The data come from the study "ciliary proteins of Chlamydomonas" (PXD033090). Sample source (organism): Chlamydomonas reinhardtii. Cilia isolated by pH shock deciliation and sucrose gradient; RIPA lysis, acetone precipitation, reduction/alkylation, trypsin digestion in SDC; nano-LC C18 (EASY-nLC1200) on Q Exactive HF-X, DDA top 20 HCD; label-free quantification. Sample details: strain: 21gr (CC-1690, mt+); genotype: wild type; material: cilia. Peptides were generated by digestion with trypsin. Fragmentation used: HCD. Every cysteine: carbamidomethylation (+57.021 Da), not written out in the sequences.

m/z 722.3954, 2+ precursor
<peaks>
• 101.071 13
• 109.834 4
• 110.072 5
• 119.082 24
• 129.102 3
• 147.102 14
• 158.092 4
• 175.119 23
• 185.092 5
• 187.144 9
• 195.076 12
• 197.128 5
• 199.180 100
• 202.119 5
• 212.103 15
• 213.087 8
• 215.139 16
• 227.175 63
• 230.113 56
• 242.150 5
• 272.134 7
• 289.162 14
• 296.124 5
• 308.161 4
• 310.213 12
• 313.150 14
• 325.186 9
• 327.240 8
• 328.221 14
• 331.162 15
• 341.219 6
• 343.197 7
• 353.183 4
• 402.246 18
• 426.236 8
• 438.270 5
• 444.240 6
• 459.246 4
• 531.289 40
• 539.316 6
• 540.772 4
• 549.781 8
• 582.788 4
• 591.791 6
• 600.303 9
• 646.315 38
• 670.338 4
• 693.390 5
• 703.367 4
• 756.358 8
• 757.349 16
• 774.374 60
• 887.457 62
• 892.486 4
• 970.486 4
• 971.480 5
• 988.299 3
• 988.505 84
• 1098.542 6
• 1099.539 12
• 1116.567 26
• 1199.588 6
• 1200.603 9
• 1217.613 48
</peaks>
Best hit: LLTQTLQDELNR [99%]
Mods: none
Elemental formula: C61H106N18O22
Error: +2.3 ppm
Matched intensity: 83%
Cleavages seen: 10 of 11
Source protein: Flagellar associated protein (CHLRE_03g145387v5, A0A2K3DV98)
Position in protein: 28-39
Taxon: Chlamydomonas reinhardtii
Observed mass: 1442.776 Da
Stretches of unproven order: none
Ions assigned: {"199.180": "a2", "988.505": "y8", "227.175": "b2", "887.457": "y7", "774.374": "y6", "230.113": "int TQ", "1217.613": "y10", "531.289": "y4", "646.315": "y5", "1116.567": "y9", "175.119": "y1", "402.246": "y3", "757.349": "y6-NH3", "215.139": "int LT", "212.103": "int TQ-H2O", "331.162": "int TQT", "289.162": "y2", "313.150": "int TQT-H2O", "328.221": "b3", "101.071": "imm. Q", "310.213": "b3-H2O", "1099.539": "y9-NH3", "600.303": "y10-H2O 2+", "187.144": "int LT-CO", "325.186": "int LTQ-H2O", "756.358": "y6-H2O", "549.781": "y9-H2O 2+", "343.197": "int LTQ", "272.134": "y2-NH3", "539.316": "b5-H2O", "197.128": "int LT-H2O", "242.150": "int LQ", "971.480": "y8-NH3", "202.119": "int TQ-CO", "438.270": "b4-H2O", "158.092": "y1-NH3"}